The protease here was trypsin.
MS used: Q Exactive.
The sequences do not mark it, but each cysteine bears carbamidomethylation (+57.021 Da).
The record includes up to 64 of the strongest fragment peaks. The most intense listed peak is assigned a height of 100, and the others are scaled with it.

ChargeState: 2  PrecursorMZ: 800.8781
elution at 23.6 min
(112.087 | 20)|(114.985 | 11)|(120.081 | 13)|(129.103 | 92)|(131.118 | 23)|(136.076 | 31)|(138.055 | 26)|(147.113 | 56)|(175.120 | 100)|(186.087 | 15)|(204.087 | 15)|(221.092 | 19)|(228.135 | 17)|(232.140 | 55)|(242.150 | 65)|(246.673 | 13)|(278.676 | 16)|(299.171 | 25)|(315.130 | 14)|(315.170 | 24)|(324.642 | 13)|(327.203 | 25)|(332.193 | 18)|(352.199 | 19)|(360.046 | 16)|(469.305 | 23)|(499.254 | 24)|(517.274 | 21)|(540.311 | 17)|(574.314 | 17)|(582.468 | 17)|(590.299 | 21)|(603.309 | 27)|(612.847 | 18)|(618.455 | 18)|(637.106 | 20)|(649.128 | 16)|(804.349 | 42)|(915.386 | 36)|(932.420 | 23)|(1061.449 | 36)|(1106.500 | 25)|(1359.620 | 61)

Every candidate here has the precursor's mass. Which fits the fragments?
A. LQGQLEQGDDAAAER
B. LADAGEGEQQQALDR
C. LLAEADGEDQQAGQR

Option A, LQGQLEQGDDAAAER. b and y ions matched in the spectrum: 9 for A, 1 for B and 1 for C.

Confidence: high
Labelled peaks: y1 +R 175.120, y5 517.274, y8 +GDD 804.349, y9 +Q 932.420, y10 +E 1061.449, y13 +GQL 1359.620, b2 +LQ 242.150, b3 +G 299.171, b5 +QL 540.311, y9-NH3 915.386, int. EQG 315.130, int. QLEQ 499.254, immonium R-NH3 112.087